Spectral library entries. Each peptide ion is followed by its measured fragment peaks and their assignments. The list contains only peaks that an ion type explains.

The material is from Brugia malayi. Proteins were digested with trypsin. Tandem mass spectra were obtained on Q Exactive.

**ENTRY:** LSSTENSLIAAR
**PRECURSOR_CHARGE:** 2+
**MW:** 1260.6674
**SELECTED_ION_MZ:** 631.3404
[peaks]
744.435|100(y7) 317.193|100(y3)
1061.558|99(y10) 175.119|89(y1)
173.128|81(a2) 873.477|80(y8)
430.276|72(y4) 201.123|70(b2)
1148.590|57(y11) 974.525|48(y9)
543.360|38(y5) 171.076|35(int ST-H2O)
183.113|32(b2-H2O) 270.144|31(b3-H2O)
102.055|28(imm. E) 246.156|24(y2)
158.092|20(y1-NH3) 522.278|20(y10-H2O^2)
143.081|18(int AA) 531.283|16(y10^2)
189.087|15(int ST) 231.097|15(int TE)
622.333|14(precursor-H2O^2) 202.082|13(int NS)
315.166|13(int NSL) 213.087|12(int TE-H2O)
574.798|11(y11^2) 371.192|11(b4-H2O)
203.102|11(int TE-CO) 855.465|11(y8-H2O)
112.087|11(imm. R-NH3) 478.761|10(y9-H2O^2)
727.409|10(y7-NH3) 229.129|10(y2-NH3)
115.087|10(int AA-CO) 1130.574|9(y11-H2O)
P(correct): 99%